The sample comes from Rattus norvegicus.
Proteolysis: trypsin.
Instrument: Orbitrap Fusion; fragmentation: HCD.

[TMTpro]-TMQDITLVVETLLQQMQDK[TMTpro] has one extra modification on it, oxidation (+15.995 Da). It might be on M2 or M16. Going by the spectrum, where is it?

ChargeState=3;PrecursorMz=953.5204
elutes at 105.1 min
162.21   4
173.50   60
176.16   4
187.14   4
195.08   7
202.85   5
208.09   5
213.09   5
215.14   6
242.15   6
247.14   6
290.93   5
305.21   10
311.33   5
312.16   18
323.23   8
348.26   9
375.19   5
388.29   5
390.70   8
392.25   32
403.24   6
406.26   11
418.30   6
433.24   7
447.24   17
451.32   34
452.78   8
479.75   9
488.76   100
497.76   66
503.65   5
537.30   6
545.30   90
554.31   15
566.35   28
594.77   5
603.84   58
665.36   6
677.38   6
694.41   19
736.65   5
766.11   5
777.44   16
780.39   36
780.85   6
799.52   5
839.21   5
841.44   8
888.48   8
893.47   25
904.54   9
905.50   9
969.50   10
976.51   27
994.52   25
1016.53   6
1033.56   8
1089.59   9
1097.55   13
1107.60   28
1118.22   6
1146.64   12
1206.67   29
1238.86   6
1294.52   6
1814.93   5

The ion evidence from b_4 at 780.39, b_7 at 1107.60 and b_8 at 1206.67 matches a modified M16 and not a modification on M2. The site turns out to be M16: [TMTpro]-TMQDITLVVETLLQQM[Oxidation]QDK[TMTpro].

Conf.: very high
Labelled peaks: 451.32 y_1; 566.35 y_2; 694.41 y_3; 841.44 y_4; 969.50 y_5; 1097.55 y_6; 406.26 b_1; 537.30 b_2; 665.36 b_3; 780.39 b_4; 893.47 b_5; 994.52 b_6; 1107.60 b_7; 1206.67 b_8; 677.38 y_3-17; 777.44 y_4-64; 905.50 y_5-64; 1033.56 y_6-64; 1146.64 y_7-64; 976.51 b_6-18; 1089.59 b_7-18; 305.21 whole tag